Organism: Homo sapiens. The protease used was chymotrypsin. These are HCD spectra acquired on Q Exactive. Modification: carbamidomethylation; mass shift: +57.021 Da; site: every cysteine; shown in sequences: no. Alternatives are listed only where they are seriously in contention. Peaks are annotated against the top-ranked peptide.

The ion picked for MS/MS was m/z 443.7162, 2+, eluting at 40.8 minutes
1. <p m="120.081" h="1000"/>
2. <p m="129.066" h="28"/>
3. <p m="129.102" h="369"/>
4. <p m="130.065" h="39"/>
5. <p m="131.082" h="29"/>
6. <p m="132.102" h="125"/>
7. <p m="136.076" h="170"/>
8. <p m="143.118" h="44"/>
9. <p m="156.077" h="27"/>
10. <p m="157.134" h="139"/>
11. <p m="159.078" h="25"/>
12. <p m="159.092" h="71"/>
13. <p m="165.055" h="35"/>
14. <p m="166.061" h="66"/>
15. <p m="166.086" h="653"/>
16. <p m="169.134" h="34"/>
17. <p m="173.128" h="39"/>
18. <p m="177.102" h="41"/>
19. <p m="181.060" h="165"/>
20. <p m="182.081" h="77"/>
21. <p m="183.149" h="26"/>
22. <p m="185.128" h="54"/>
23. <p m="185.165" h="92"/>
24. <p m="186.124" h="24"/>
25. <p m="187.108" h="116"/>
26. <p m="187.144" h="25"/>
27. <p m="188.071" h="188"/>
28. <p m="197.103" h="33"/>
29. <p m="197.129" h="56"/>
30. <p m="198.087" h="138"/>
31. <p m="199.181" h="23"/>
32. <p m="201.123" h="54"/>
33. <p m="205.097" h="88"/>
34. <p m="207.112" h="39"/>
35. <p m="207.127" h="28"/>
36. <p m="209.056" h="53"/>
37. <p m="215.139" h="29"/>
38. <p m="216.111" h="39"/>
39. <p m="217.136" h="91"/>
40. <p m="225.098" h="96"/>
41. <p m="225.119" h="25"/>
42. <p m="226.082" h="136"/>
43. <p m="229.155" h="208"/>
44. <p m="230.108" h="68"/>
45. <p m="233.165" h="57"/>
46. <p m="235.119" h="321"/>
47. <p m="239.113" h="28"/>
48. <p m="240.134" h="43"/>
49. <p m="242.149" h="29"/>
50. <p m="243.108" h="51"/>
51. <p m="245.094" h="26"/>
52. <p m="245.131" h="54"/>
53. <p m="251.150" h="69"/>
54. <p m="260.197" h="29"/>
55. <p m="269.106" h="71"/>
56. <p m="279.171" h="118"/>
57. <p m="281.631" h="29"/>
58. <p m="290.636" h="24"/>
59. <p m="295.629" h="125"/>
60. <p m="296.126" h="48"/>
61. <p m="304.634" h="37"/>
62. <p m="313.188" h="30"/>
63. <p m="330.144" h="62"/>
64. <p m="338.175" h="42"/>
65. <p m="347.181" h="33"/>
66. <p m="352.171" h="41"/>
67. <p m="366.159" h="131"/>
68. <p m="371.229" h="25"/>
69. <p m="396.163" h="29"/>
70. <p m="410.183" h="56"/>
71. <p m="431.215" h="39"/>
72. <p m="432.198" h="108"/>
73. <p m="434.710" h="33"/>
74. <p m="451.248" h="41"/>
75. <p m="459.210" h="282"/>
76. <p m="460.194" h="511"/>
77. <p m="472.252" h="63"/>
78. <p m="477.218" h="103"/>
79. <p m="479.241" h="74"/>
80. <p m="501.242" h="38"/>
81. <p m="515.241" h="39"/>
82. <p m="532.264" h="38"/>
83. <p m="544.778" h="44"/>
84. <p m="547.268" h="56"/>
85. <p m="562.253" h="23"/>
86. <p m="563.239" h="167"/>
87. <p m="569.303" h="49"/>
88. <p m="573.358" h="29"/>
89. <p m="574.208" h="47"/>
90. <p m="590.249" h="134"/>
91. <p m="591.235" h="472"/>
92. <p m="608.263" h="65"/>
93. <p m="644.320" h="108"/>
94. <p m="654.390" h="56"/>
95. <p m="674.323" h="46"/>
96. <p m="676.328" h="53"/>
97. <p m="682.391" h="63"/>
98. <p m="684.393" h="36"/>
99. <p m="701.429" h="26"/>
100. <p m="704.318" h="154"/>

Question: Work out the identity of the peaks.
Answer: 166.086 = y1 +F; 279.171 = y2 +L; 547.268 = y4 +HM; 644.320 = y5 +P; 243.108 = b2 +QN; 477.218 = b4 +PH; 239.113 = b4++; 608.263 = b5 +M; 304.634 = b5++; 225.098 = b2-H2O; 226.082 = b2-NH3; 459.210 = b4-H2O; 460.194 = b4-NH3; 230.108 = b4-H2O++; 590.249 = b5-H2O; 591.235 = b5-NH3; 295.629 = b5-H2O++; 704.318 = b6-NH3; 352.171 = b6-H2O++; 434.710 = parent-H2O++; 217.136 = internal ML-CO; 235.119 = internal PH; 245.131 = internal ML; 269.106 = internal HM; 366.159 = internal PHM; 479.241 = internal PHML; 120.081 = imm. F

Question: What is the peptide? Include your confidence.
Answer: QNPHMLF
Match confidence: 98%
Runners-up: none close

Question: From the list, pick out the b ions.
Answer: b2, b4 and b5.

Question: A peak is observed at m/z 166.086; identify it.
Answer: That peak, m/z 166.086, is y1: the last residue (F), charge 1+.